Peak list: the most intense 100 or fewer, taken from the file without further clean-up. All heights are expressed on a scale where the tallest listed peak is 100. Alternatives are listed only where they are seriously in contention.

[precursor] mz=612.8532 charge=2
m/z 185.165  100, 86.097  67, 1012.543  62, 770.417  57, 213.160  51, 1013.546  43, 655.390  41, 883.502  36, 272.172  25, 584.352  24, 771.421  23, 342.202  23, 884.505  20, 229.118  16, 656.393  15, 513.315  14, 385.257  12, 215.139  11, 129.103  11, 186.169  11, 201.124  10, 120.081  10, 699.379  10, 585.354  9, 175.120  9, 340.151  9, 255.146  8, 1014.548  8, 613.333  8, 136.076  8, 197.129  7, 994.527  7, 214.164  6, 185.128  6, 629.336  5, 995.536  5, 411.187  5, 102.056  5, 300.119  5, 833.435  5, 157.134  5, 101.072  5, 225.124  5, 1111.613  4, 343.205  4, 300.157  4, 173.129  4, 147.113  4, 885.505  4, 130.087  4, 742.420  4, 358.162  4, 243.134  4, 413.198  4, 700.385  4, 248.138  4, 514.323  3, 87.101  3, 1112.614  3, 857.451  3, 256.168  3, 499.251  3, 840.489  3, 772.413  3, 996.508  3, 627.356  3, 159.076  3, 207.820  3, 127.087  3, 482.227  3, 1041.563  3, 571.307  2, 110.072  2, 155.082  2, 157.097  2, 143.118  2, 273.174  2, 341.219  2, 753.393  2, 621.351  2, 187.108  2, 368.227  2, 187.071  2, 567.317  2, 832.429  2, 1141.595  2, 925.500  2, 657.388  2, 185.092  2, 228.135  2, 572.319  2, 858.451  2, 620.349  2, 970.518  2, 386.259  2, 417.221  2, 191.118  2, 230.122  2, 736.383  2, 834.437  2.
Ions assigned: 185.165 (a2); 86.097 (imm. L/I); 1012.543 (y9); 770.417 (y7); 213.160 (b2); 1013.546 (y9 isotope); 655.390 (y6); 883.502 (y8); 272.172 (y2); 584.352 (y5); 771.421 (y7 isotope); 342.202 (b3); 884.505 (y8 isotope); 229.118 (internal VE); 656.393 (y6 isotope); 513.315 (y4); 385.257 (y3); 215.139 (internal EL-CO); 186.169 (a2 isotope); 201.124 (internal VE-CO); 585.354 (y5 isotope); 175.120 (y1); 340.151 (internal ELD-H2O); 255.146 (y2-NH3); 1014.548 (y9 2nd isotope); 994.527 (y9-H2O); 214.164 (b2 isotope); 995.536 (y9-H2O isotope); 102.056 (imm. E); 101.072 (imm. Q); 225.124 (internal EL-H2O); 1111.613 (y10); 343.205 (b3 isotope); 300.157 (internal LDA); 885.505 (y8 2nd isotope); 358.162 (internal ELD); 243.134 (internal EL); 514.323 (y4 isotope); 87.101 (imm. L/I isotope); 1112.614 (y10 isotope); 159.076 (internal DA-CO); 273.174 (y2 isotope); 753.393 (y7-NH3); 368.227 (y3-NH3); 187.071 (internal DA); 386.259 (y3 isotope); 230.122 (internal VE isotope)
Assignment: IVELDAAQLPR (prob. 35%); IVELDAAQIPR (prob. 30%); LVELDAAQLPR (prob. 30%)
I/L variants: identical fragment masses.
Observed mass: 1223.692 Da

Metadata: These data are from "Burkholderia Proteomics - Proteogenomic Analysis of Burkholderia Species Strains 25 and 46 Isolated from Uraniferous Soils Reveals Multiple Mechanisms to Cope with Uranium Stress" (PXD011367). Sample source (organism): Burkholderia sp. H5.7(2011). Sample conditions: strain: SRS-46; genome: SAMN08567954; material: cells; treatment: untreated (no uranium); dose: 0 µM uranium; time: 1 day; medium: 4 M medium with 0.04% yeast extract. The sample was digested using trypsin. What were the spectra measured on? Q Exactive.